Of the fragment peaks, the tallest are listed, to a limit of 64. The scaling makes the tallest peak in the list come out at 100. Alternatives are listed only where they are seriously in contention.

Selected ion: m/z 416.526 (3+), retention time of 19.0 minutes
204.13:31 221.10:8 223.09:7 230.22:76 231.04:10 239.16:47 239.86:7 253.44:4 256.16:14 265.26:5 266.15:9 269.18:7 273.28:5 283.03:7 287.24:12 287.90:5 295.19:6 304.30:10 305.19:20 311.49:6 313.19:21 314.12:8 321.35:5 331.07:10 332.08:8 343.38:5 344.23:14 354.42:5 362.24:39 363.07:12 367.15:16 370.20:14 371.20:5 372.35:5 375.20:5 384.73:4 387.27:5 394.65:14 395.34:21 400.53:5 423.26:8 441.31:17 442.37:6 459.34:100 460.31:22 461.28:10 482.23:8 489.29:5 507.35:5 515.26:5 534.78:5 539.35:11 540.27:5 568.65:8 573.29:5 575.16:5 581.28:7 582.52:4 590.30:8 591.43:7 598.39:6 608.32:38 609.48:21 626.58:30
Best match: THQDGSYPGTGK (prob. 0.99)
Chemical formula: C52H78N16O20; Intensity explained: 57%; Backbone bonds with an ion: 8 of 11; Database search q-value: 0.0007; Order taken from the database: T1-H2, S6-Y7, G11-K12
Ions assigned:
  204.13 y2
  230.22 y5++
  239.16 b2
  287.24 y3-H2O
  305.19 y3
  344.23 y4-H2O
  362.24 y4
  363.07 y4 iso1
  367.15 b3
  395.34 b7++
  441.31 y9++ or y5-H2O
  459.34 y5
  460.31 y5 iso1
  482.23 b4
  539.35 b5
  540.27 b5 iso1
  608.32 b6-H2O

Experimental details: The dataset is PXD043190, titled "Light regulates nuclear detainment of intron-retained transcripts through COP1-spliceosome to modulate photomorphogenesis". Origin (species): Arabidopsis thaliana. Experimental condition: genotype: DCS4 overexpression (Flag tag); treatment: immunoprecipitation bait DCS4 (Flag tag). Digestion was done with trypsin. Instrument: Orbitrap Fusion (fragmentation by HCD). Fragment tolerance: 0.5 m/z.